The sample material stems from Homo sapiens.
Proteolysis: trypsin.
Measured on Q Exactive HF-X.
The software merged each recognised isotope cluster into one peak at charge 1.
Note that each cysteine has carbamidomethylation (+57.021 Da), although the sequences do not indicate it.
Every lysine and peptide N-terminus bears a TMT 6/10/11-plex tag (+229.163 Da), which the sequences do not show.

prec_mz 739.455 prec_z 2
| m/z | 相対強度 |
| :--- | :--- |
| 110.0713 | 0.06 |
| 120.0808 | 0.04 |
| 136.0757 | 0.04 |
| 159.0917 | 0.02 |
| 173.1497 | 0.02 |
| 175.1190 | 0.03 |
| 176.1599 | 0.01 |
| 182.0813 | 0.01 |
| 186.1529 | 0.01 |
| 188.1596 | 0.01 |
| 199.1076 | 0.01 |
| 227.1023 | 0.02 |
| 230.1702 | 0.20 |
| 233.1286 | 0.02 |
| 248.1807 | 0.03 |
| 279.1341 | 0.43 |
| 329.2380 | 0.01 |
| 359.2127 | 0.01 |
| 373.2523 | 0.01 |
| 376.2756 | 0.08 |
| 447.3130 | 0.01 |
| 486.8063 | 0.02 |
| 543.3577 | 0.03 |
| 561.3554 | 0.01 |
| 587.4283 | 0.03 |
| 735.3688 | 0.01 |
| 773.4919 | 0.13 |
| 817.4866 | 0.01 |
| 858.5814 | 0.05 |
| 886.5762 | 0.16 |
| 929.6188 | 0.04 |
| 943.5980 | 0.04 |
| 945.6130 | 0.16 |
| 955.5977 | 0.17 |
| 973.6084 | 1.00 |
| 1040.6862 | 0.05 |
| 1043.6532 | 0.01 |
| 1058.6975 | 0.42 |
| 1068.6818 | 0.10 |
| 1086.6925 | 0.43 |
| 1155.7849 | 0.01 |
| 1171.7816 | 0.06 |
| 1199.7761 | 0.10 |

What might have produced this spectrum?
KGELSIIPY - 99%

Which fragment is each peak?
m/z 182.0813: y1 +Y
m/z 279.1341: y2 +P
m/z 587.4283: b1 +K
m/z 773.4919: b3 +GE
m/z 886.5762: b4 +L
m/z 973.6084: b5 +S
m/z 1086.6925: b6 +I
m/z 1199.7761: b7 +I
m/z 955.5977: b5-18
m/z 1068.6818: b6-18
m/z 858.5814: a4
m/z 945.6130: a5
m/z 1058.6975: a6
m/z 1171.7816: a7
m/z 136.0757: immonium Y
m/z 230.1702: whole tag